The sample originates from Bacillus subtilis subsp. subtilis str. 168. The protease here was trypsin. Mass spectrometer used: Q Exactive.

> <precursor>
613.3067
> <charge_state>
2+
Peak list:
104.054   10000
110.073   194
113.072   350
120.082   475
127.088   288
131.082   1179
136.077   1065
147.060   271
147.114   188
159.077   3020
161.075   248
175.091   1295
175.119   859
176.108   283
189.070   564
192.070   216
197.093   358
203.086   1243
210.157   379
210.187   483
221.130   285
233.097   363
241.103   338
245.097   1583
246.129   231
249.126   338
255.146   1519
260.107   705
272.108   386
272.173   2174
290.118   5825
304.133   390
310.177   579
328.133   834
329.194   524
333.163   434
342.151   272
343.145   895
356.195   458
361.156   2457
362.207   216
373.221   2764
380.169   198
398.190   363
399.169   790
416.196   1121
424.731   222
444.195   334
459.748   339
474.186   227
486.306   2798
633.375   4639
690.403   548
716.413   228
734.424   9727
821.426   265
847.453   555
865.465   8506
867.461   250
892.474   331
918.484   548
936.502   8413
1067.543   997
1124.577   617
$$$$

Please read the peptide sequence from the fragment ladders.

At charge 2+, a precursor m/z of 613.3067 gives a neutral mass of 1224.599 Da.

We read the y series from the C-terminus, starting from water plus a proton (19.018):
y1 175.119: +156.101 = R
y2 272.173: +97.054 = P
y3 373.221: +101.048 = T
y4 486.306: +113.085 = L/I
y5 633.375: +147.069 = F
y6 734.424: +101.049 = T
y7 865.465: +131.041 = M
y8 936.502: +71.037 = A
y9 1067.543: +131.041 = M
Final y -> MH+: 158.06 = a gap that fits A + S, or G + T (order open)

The b series goes from the N-terminus, and its starting value is a proton (1.007):
b2 159.077: +158.070 = a gap that fits A + S, or G + T (order open)
b3 290.118: +131.041 = M
b4 361.156: +71.038 = A

Sequence with mass gaps: [158.070 Da]MAMTFLTPR. L = Leu or Ile.

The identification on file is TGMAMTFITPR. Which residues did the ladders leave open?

TG accounts for the 158.070 gap (calc. 158.069).
Its calculated mass is 1224.600 Da, and the precursor gives 1224.599.

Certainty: 99%
Marked peaks: 175.119 is y1, 272.173 is y2, 373.221 is y3, 486.306 is y4, 633.375 is y5, 734.424 is y6, 865.465 is y7, 936.502 is y8, 1067.543 is y9, 159.077 is b2, 290.118 is b3, 361.156 is b4, 255.146 is y2-NH3, 356.195 is y3-NH3, 716.413 is y6-H2O, 847.453 is y7-H2O, 918.484 is y8-H2O, 459.748 is y8-H2O++, 272.108 is b3-H2O, 343.145 is b4-H2O, 474.186 is b5-H2O, 131.082 is a2, 333.163 is a4, 161.075 is internal GM-CO, 175.091 is internal MA-CO, 189.070 is internal GM, 203.086 is internal MA, 221.130 is internal TF-CO, 233.097 is internal MT, 249.126 is internal TF, 260.107 is internal GMA, 304.133 is internal AMT, 362.207 is internal TFI, 380.169 is internal MTF, 104.054 is imm M, 120.082 is imm F